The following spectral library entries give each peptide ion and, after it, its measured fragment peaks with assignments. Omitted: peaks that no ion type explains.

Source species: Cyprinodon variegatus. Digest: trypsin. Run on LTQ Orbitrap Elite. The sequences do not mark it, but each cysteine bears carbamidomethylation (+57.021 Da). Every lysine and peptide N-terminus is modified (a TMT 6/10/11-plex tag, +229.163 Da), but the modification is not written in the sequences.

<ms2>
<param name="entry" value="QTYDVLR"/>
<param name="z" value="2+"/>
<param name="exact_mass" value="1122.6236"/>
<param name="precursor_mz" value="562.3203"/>
<mz>112.087 136.076 158.092 175.119 230.170 271.177 288.204 330.233 358.229 380.146 387.272 459.277 485.270 502.298 622.338 737.366 766.411 808.442 836.432</mz>
<y>6 17 12 65 42 10 4 11 14 16 36 19 3 3 5 100 14 4 11</y>
<label>"immonium R-NH3" "immonium Y" "y1-NH3" "y1" "whole tag" "y2-NH3" "y2" "a1" "b1" "TYD internal" "y3" "b2" "y4-NH3" "y4" "b3" "b4" "y6" "a5" "b5"</label>
</ms2>
Assignment confidence: 0.99